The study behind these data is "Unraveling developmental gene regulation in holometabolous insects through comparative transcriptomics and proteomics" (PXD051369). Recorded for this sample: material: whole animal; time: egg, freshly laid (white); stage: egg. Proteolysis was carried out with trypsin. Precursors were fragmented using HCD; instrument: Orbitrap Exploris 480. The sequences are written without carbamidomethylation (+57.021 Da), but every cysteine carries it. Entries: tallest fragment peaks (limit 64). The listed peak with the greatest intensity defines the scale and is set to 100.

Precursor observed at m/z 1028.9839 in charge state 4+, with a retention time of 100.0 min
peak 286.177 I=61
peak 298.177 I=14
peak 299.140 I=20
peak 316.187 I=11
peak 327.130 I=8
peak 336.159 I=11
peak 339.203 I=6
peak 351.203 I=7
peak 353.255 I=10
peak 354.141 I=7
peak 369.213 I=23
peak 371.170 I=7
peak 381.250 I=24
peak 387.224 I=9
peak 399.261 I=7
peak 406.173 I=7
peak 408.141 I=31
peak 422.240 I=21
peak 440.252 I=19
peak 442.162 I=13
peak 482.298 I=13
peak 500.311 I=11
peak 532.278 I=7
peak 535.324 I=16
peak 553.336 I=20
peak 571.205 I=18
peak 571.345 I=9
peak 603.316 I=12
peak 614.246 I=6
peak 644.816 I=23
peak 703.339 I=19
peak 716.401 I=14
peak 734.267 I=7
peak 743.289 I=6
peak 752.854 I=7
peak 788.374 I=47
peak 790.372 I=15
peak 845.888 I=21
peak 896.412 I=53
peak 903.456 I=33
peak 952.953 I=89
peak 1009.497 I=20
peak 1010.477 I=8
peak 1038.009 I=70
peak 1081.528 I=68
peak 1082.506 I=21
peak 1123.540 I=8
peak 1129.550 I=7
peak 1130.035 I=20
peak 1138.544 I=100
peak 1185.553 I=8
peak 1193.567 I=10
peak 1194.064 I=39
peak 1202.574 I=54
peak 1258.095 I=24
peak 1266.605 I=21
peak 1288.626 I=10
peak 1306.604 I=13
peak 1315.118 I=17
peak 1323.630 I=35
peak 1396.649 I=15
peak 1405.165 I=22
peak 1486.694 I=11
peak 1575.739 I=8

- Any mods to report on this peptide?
  No, none to report.

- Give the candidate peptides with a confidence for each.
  {"ALTITAYYDEYYNQQNSGILTDATDRNDLSPNSETR": "high"}

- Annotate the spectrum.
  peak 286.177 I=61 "b3"
peak 298.177 I=14 "LSP internal"
peak 299.140 I=20 "?"
peak 316.187 I=11 "TIT internal"
peak 327.130 I=8 "?"
peak 336.159 I=11 "?"
peak 339.203 I=6 "?"
peak 351.203 I=7 "?"
peak 353.255 I=10 "?"
peak 354.141 I=7 "?"
peak 369.213 I=23 "?"
peak 371.170 I=7 "NQQ internal"
peak 381.250 I=24 "b4-H2O"
peak 387.224 I=9 "TITA internal"
peak 399.261 I=7 "b4"
peak 406.173 I=7 "YNQ internal"
peak 408.141 I=31 "YDE internal"
peak 422.240 I=21 "?"
peak 440.252 I=19 "?"
peak 442.162 I=13 "YYD internal"
peak 482.298 I=13 "b5-H2O"
peak 500.311 I=11 "b5"
peak 532.278 I=7 "?"
peak 535.324 I=16 "?"
peak 553.336 I=20 "b6-H2O"
peak 571.205 I=18 "YYDE internal"
peak 571.345 I=9 "b6"
peak 603.316 I=12 "?"
peak 614.246 I=6 "?"
peak 644.816 I=23 "y11++"
peak 703.339 I=19 "y6"
peak 716.401 I=14 "b7-H2O"
peak 734.267 I=7 "?"
peak 743.289 I=6 "?"
peak 752.854 I=7 "y13++"
peak 788.374 I=47 "y14++"
peak 790.372 I=15 "y7"
peak 845.888 I=21 "y15++"
peak 896.412 I=53 "y16++"
peak 903.456 I=33 "y8"
peak 952.953 I=89 "y17++"
peak 1009.497 I=20 "y18++"
peak 1010.477 I=8 "?"
peak 1038.009 I=70 "y19++"
peak 1081.528 I=68 "y20++"
peak 1082.506 I=21 "?"
peak 1123.540 I=8 "b10-H2O"
peak 1129.550 I=7 "?"
peak 1130.035 I=20 "y21-NH3++"
peak 1138.544 I=100 "y21++"
peak 1185.553 I=8 "?"
peak 1193.567 I=10 "y22-H2O++"
peak 1194.064 I=39 "y22-NH3++"
peak 1202.574 I=54 "y22++"
peak 1258.095 I=24 "y23-NH3++"
peak 1266.605 I=21 "y23++"
peak 1288.626 I=10 "y11"
peak 1306.604 I=13 "?"
peak 1315.118 I=17 "y24-NH3++"
peak 1323.630 I=35 "y24++"
peak 1396.649 I=15 "y25-NH3++"
peak 1405.165 I=22 "y25++"
peak 1486.694 I=11 "y26++"
peak 1575.739 I=8 "y14"

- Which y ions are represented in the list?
  y6, y7, y8, y11, y13, y14, y15, y16, y17, y18, y19, y20, y21, y22, y23, y24, y25 and y26.